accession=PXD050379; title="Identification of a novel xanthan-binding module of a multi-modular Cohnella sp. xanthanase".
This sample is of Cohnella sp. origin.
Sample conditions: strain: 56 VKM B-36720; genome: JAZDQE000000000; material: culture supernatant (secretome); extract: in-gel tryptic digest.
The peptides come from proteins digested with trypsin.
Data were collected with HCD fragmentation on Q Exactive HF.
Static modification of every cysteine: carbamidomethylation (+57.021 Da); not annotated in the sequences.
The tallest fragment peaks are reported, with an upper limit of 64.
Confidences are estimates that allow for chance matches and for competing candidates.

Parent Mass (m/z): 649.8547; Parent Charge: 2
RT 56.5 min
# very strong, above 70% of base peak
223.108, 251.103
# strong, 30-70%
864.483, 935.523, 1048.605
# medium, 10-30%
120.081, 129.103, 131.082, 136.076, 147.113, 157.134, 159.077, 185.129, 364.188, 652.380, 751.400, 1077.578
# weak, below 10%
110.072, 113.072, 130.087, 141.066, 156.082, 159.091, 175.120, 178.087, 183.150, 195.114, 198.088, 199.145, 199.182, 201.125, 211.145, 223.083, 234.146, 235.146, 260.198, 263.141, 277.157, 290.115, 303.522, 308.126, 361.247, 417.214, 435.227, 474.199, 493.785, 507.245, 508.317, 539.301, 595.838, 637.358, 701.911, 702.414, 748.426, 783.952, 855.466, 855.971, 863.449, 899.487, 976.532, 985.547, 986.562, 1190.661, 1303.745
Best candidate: SYLALNEFTLK
Match probability: 99%
Also possible: -
Mods: none; Formula: C61H95N13O18; Calculated mass: 1297.6918 Da; Precursor mass error: +2.3 ppm; Protein match: NAD kinase (nadK, A0ABT6TBL4); Protein positions: 115-125; Measured neutral mass: 1297.695 Da
Ion assignments: 223.11 = a2; 251.10 = b2; 935.52 = y8; 864.48 = y7; 1048.61 = y9; 364.19 = b3; 136.08 = Y immonium; 751.40 = y6; 129.10 = y1-H2O; 147.11 = y1; 120.08 = F immonium; 185.13 = internal LA; 157.13 = internal LA-CO; 435.23 = b4; 361.25 = y3; 508.32 = y4; 130.09 = y1-NH3; 637.36 = y5; 260.20 = y2; 277.16 = internal YL; 417.21 = b4-H2O